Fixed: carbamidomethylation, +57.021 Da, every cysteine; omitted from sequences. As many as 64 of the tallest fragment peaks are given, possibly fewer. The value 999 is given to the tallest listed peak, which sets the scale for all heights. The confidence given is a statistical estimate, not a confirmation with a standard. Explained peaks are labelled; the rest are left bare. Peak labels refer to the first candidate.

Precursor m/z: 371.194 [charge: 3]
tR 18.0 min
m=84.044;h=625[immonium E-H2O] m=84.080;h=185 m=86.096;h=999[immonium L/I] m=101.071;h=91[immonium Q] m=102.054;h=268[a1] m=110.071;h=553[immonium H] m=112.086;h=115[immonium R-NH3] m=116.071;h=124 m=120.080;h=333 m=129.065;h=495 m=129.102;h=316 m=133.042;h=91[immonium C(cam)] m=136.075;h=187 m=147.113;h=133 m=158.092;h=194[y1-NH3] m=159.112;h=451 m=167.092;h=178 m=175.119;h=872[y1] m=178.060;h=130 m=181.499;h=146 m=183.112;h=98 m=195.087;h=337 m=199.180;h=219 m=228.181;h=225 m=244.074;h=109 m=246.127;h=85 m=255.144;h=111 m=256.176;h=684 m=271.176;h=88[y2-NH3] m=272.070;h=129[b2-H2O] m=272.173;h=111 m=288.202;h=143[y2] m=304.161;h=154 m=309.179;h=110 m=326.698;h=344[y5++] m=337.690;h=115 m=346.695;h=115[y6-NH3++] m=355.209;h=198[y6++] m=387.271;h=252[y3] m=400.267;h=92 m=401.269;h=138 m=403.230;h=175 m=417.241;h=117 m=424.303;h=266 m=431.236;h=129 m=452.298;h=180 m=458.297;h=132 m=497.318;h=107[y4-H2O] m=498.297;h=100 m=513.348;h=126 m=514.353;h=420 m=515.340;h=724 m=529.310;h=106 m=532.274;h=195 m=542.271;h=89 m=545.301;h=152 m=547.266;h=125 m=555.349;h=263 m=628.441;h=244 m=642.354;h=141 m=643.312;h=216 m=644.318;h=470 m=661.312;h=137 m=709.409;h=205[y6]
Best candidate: ECLGHQVIR
Probability correct: 99%
Modifications: only the fixed ones | Monoisotopic mass: 1110.5604 Da | Bond coverage: 5 of 8
Likely also present: RVPVEEVER (3+), giving 256.176: b2, 304.161: y2, 403.230: y3, 452.298: b4, 532.274: y4, 661.312: y5

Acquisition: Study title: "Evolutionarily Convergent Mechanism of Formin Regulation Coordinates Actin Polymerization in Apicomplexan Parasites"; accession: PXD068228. Taxon: Toxoplasma gondii ME49. Conditions of this sample: strain: ME49; extract: in-gel tryptic digest. The enzyme used for digestion was trypsin. The peptides were measured on Orbitrap Eclipse.